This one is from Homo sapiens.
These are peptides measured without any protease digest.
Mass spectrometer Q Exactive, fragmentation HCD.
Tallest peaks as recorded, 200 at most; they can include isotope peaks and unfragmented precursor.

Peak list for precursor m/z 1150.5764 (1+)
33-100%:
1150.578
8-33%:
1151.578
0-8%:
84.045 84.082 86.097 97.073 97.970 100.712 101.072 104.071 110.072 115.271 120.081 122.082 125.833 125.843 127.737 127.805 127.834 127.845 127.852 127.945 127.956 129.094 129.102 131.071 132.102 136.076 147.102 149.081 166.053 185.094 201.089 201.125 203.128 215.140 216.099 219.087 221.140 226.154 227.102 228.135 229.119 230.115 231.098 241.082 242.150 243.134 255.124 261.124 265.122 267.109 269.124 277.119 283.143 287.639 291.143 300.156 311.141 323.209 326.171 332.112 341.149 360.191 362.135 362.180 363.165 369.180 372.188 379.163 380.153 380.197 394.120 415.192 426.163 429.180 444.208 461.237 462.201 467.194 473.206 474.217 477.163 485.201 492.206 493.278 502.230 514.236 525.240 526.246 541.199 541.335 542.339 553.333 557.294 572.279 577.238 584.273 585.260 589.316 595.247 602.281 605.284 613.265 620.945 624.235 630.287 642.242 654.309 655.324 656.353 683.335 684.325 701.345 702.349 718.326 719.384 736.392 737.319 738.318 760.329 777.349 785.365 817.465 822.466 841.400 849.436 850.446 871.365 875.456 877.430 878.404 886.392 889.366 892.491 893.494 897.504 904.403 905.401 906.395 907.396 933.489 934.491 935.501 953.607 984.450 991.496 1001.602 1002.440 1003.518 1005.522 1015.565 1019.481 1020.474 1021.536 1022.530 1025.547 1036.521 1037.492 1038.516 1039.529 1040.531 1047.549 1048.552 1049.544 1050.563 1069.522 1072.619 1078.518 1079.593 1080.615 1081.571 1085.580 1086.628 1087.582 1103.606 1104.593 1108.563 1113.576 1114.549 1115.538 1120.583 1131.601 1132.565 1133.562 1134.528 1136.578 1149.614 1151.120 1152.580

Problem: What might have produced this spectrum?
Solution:
1. EERSQFEIL, 99%

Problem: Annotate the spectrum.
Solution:
y1 +L: 132.102
y6: 736.392
y7 +R: 892.491
y8 +E: 1021.536
b3 +EER: 415.192
b4 +S: 502.230
b5 +Q: 630.287
b6 +F: 777.349
b7 +E: 906.395
b8 +I: 1019.481
y7-NH3: 875.456
y8-H2O: 1003.518
b4-NH3: 485.201
b5-NH3: 613.265
b6-NH3: 760.329
b7-NH3: 889.366
b8-NH3: 1002.440
a2: 231.098
a7: 878.404
precursor-H2O: 1132.565
precursor: 1150.578
int SQF: 363.165
int SQFE: 492.206
imm(E-H2O): 84.045
imm(L/I): 86.097
imm(Q): 101.072
imm(F): 120.081
y7 13C: 893.494
b7 13C: 907.396
precursor-H2O 13C: 1133.562
precursor 13C: 1151.578
precursor 13C2: 1152.580

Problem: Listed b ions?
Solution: b3, b4, b5, b6, b7 and b8.